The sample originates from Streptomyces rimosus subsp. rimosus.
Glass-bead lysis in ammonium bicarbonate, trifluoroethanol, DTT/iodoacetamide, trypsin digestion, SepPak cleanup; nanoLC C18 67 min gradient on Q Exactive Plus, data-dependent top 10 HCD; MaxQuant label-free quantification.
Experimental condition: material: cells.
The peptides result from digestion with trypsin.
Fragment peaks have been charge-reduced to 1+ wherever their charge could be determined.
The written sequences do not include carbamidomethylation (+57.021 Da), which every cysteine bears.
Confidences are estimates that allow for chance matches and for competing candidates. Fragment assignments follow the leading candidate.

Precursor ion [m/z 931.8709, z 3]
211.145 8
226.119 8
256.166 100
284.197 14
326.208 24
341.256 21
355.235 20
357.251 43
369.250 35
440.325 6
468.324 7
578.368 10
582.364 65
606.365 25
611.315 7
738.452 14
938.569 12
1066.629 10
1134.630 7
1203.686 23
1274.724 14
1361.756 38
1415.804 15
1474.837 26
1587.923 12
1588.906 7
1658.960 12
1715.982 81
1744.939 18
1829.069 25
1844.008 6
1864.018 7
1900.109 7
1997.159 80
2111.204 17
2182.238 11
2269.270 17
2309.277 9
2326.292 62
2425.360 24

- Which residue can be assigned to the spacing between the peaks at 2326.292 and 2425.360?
  The gap comes to 99.068. The residue that fits is valine (V), residue mass 99.068.

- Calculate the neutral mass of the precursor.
  Neutral mass: 2792.591 Da; formula: (m/z − 1.00728) × 3.

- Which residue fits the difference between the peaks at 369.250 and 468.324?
  The distance between the peaks is 99.074, which fits the residue mass of valine (V), 99.068.

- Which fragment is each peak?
  357.251 -> y3 +PLK, 582.364 -> y5 +PQ, 738.452 -> y7 +GV, 938.569 -> y9 +SI, 1066.629 -> y10 +Q, 1203.686 -> y11 +H, 1274.724 -> y12 +A, 1361.756 -> y13 +S, 1474.837 -> y14 +L, 1587.923 -> y15 +L, 1658.960 -> y16 +A, 1715.982 -> y17 +G, 1829.069 -> y18 +I, 1900.109 -> y19 +A, 1997.159 -> y20 +P, 2111.204 -> y21 +N, 2182.238 -> y22 +A, 2269.270 -> y23 +S, 2326.292 -> y24 +G, 2425.360 -> y25 +V, 256.166 -> b3 +ALA, 369.250 -> b4 +L, 468.324 -> b5 +V, 341.256 -> a4, 440.325 -> a5, 211.145 -> int(PL), 226.119 -> int(PQ), 284.197 -> int(ALV), 355.235 -> int(IGAL)

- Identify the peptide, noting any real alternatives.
  1. ALALVGSANPAIGALLSAHQSIGVPQPLK (confidence 99%)

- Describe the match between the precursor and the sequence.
  Using the theoretical m/z of 931.8710, one obtains an error of -0.1 ppm.

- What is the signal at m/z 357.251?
  m/z 357.251 is identified as y3, representing the last 3 residues (PLK), charge 1+.

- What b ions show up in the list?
  b3, b4 and b5.

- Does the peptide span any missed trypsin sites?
  None.